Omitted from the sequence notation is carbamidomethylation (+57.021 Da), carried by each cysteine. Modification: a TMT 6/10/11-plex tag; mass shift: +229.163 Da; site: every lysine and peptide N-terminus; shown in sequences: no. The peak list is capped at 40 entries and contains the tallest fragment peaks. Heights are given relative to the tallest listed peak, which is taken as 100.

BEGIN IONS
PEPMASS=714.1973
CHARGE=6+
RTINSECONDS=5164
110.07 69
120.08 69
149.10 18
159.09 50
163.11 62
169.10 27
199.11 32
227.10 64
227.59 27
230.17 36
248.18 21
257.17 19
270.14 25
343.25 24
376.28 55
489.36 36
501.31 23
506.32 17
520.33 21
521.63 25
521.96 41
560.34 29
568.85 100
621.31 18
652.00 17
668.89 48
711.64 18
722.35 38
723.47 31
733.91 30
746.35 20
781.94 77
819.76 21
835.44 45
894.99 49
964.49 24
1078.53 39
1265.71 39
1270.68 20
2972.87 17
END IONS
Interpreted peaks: y(8)++ at 568.85 | y(12)++ at 781.94 | imm F at 120.08 | internal EP at 227.10 | y(1) at 376.28 | imm W at 159.09 | y(14)++ at 894.99 | y(10)++ at 668.89 | b(5) at 835.44 | y(12)+++ M+1 at 521.96 | b(7) at 1078.53 | b(4) at 722.35 | intact tag at 230.17 | y(2) at 489.36 | internal TP at 199.11 | y(8)-NH3++ at 560.34 | internal PA at 169.10 | y(12)+++ at 521.63 | internal PAT at 270.14 | b(6) at 964.49 | y(7)++ at 520.33 | b(3) at 621.31
Proposed sequence: DFETLENWMLQTLNEEPATPEPEAEPPRAPELK
Reliability: strong, 90%
Modifications: only the fixed ones
Calculated mass: 4279.1401 Da
Precursor mass error: +0.0 ppm
Matched intensity: 66%
Bond coverage: 12 of 32
From protein: Thioredoxin domain-containing protein 5 (Txndc5, Q91W90)
Position in protein: 142-174
Taxon: Mus musculus

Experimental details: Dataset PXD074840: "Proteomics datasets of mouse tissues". The sample originates from Mus musculus. Recorded for this sample: strain: C57BL/6N; sex: male and female mixed in TMT set. Peptides were produced with trypsin as the protease. Acquisition details: instrument Orbitrap Exploris 240, fragmentation HCD.